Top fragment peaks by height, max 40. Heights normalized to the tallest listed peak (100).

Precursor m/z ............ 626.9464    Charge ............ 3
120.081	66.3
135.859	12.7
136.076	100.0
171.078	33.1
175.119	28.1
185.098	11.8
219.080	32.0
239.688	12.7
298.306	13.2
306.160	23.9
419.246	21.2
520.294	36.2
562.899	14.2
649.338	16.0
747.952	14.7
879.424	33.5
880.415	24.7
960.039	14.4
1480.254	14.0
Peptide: DMQDSFYITEETLMR
Estimated probability: 0.90
Runners-up: none found
Modifications: none
Molecular formula: C80H123N19O29S2
Mass error: -0.1 ppm
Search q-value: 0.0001
Source protein: Phenylalanine--tRNA ligase alpha subunit (pheS, P17921)
Residues: 154-168
Labelled peaks: y1 175.12, y2 306.16, y3 419.25, y4 520.29, y5 649.34, y7 879.42, a2 219.08, Imm-F 120.08, Imm-Y 136.08

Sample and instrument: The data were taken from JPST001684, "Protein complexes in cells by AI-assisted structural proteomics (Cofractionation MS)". The analysed material came from Bacillus subtilis subsp. subtilis str. 168. Sample conditions: strain: 168. The peptides result from digestion with trypsin. MS/MS acquired on Q Exactive.